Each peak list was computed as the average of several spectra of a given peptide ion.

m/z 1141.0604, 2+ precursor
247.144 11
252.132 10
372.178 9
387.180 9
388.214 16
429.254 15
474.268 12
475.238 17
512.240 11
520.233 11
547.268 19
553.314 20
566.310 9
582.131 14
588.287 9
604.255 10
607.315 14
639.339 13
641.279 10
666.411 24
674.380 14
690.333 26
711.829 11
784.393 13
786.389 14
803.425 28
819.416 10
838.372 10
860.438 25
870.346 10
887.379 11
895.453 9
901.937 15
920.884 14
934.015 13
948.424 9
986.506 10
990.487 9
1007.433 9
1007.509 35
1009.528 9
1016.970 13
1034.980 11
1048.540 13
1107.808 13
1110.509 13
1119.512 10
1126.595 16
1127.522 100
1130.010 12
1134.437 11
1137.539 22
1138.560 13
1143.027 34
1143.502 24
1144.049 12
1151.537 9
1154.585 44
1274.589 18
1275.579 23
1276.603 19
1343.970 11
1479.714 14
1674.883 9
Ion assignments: 388.214 y4, 475.238 y5, 690.333 y7, 1127.522 y11, 1274.589 y12, 247.144 b2, 474.268 b4, 674.380 b6, 803.425 b7, 860.438 b8, 1007.509 b9, 1154.585 b10, 1110.509 y11-NH3, 786.389 b7-NH3, 990.487 b9-NH3, 1137.539 b10-NH3, 1126.595 a10, 387.180 internal-SLEG, 1138.560 b10-NH3+i, 1275.579 y12+i, 1276.603 y12+2i
Rank 1: FVLNSLEGFFPPDQTNSPGSK
Match confidence: near certain, 99%
Competing matches: -
Elemental formula: C104H153N25O33
Theoretical neutral mass: 2280.1063 Da
Backbone bonds with an ion: 10 of 20

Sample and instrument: The biological material was derived from Zea mays. Fragmentation = CID.